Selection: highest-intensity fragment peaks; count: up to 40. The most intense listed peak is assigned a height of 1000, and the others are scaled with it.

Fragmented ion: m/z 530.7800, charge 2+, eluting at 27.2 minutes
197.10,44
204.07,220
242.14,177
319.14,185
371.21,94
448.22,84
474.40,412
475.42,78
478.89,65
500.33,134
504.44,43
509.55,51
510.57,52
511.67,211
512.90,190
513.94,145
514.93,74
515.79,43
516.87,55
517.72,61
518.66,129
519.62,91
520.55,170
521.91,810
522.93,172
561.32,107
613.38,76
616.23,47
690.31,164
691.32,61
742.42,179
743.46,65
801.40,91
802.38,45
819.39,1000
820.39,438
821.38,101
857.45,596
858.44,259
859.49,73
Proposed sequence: ELEKELDGK (confidence 70%) / ELKEELDGK (confidence 5%)
The order of two neighbouring residues is in doubt.
Precursor neutral mass: 1059.545 Da
Annotated peaks (best match): y2 at 204.07; y3 at 319.14; b4 at 500.33; parent-H2O 2+ at 521.91; y5 at 561.32; b6 at 742.42; b6 M+1 at 743.46; y7-NH3 at 801.40; y7-NH3 M+1 at 802.38; b7 at 857.45; b7 M+1 at 858.44

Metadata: Species in the dataset: Streptococcus agalactiae FSL S3-026 and Streptococcus dysgalactiae subsp. equisimilis SK1249. The digestion used trypsin. The fragment scans are low resolution (about ±0.5 m/z).